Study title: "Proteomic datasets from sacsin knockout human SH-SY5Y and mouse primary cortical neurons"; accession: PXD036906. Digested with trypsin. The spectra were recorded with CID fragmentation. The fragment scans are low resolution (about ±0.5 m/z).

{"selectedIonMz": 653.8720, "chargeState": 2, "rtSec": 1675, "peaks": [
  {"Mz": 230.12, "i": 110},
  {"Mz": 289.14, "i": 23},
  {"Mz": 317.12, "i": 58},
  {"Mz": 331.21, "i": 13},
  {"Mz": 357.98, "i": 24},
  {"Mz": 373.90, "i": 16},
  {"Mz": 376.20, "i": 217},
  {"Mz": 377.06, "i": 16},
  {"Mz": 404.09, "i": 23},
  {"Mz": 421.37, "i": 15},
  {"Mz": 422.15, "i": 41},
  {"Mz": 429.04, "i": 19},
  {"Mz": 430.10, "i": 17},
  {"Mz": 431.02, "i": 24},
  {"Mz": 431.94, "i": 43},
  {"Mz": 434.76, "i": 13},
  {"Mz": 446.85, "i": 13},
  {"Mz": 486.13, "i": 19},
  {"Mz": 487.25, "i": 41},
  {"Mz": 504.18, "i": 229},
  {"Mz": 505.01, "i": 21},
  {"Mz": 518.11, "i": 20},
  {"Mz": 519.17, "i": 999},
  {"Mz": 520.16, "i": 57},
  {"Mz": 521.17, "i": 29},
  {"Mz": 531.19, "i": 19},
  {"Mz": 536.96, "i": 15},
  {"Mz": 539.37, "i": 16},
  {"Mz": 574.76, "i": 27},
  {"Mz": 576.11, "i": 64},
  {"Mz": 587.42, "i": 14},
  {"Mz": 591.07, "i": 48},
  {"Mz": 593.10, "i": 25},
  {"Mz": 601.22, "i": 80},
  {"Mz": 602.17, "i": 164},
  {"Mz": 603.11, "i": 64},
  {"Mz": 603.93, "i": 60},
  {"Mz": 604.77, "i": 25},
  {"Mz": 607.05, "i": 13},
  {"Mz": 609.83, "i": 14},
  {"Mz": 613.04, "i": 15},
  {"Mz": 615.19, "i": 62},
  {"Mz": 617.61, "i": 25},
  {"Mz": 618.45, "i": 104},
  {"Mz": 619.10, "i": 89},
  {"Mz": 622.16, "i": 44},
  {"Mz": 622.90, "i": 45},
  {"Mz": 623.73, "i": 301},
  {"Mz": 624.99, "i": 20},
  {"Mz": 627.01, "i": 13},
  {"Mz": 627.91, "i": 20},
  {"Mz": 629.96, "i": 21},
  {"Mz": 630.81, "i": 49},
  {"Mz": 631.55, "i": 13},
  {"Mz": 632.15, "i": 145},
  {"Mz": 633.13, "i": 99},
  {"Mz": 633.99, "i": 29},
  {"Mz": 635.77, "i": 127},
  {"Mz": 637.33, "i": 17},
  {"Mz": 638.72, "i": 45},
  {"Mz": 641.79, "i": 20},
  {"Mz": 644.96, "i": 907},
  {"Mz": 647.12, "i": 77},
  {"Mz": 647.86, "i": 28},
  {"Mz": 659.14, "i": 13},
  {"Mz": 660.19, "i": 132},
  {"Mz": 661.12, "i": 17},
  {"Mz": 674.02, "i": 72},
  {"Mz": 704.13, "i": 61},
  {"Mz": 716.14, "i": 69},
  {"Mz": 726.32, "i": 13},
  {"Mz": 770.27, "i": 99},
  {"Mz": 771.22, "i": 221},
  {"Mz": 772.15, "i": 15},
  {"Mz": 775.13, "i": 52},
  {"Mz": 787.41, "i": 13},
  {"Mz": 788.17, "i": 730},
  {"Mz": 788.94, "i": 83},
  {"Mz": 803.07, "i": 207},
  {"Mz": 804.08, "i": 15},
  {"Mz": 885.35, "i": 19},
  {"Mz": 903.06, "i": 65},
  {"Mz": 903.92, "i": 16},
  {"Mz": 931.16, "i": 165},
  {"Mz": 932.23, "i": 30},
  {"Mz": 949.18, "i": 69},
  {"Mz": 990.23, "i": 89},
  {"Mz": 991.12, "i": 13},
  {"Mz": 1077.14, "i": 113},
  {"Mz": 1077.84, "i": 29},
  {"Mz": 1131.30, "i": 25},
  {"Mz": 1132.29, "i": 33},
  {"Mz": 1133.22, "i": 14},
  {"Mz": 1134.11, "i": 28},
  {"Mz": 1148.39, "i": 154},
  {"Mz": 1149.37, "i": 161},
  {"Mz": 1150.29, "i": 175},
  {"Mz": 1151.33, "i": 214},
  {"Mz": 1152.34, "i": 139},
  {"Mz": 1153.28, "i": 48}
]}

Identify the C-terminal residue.
Lysine (K)

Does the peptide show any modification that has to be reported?
Yes, a TMT 6/10/11-plex tag on the N-terminus and a TMT 6/10/11-plex tag on K8.

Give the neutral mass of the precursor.
The neutral mass is 1305.729 Da, from (m/z − 1.00728) × 2.

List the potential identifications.
[TMT6plex]-SSDQGVQK[TMT6plex]
Certainty: 0.99

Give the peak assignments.
519.17 [b3], 644.96 [precursor-H2O 2+], 788.17 [y5], 504.18 [y2], 771.22 [y5-NH3], 376.20 [y1], 803.07 [b6], 931.16 [b7], 660.19 [y4], 770.27 [y5-H2O], 619.10 [a4], 990.23 [y7], 647.12 [b4], 704.13 [b5], 317.12 [b1], 520.16 [b3 isotope], 775.13 [a6], 932.23 [b7 isotope], 357.98 [y1-H2O], 404.09 [b2], 629.96 [b4-NH3], 505.01 [y2 isotope], 661.12 [y4 isotope], 377.06 [y1 isotope], 804.08 [b6 isotope], 772.15 [y5-NH3 isotope], 991.12 [y7 isotope]

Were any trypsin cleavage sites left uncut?
No missed sites.

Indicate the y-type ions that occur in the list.
y1, y2, y4, y5 and y7.

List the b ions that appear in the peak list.
b1, b2, b3, b4, b5, b6 and b7.